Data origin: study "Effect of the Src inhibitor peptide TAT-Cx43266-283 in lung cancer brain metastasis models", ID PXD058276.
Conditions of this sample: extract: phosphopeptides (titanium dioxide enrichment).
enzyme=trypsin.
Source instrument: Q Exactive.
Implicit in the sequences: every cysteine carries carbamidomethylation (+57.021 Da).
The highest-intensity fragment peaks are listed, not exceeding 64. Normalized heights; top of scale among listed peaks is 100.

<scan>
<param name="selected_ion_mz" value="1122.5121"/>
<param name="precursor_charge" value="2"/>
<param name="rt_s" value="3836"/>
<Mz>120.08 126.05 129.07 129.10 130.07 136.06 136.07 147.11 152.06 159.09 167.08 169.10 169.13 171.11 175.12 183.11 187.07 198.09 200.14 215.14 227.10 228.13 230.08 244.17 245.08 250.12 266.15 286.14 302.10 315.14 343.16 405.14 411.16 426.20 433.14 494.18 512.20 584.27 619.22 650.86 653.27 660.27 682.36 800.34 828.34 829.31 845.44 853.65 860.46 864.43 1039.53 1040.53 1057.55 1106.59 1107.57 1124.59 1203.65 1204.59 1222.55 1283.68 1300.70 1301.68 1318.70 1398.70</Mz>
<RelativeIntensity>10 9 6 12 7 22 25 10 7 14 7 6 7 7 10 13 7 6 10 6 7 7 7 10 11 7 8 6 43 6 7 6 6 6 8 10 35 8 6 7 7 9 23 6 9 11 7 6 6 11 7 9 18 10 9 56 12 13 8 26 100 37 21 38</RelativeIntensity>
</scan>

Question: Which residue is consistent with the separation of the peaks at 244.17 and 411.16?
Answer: The spacing of 166.99 matches serine (S) with phosphorylation, whose residue mass is 167.00.

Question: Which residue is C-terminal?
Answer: K, that is, lysine.

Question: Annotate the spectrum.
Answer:
y1+ +K 147.11
y2+ +P 244.17
y3+ +S[Phospho] 411.16
y5+ +NQ 653.27
y10+ 1204.59
y12+ +PP 1398.70
b2+ +QV 228.13
b3+ +D 343.16
b6+ +EGM 660.27
y1-H2O+ 129.10
y10-H3PO4+ 1106.59
y11-H3PO4+ 1203.65
y12-H3PO4+ 1300.70
y12-H3PO4++ 650.86
b5-NH3+ 512.20
b7-H2O+ 828.34
b7-NH3+ 829.31
a2+ 200.14
int DEG 302.10
Imm-W 159.09

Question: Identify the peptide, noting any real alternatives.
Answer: QVDEGMWPPPNNLLNQS[Phospho]PK
Match probability: 0.99

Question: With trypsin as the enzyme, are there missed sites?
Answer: No, none.

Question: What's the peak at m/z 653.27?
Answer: Identity of m/z 653.27: y5+ - the last 5 residues (NQSPK), charge 1+.

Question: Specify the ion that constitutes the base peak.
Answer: m/z 1300.70 represents y12-H3PO4+, namely the last 12 residues (PPPNNLLNQSPK), charge 1+ after loss of phosphoric acid.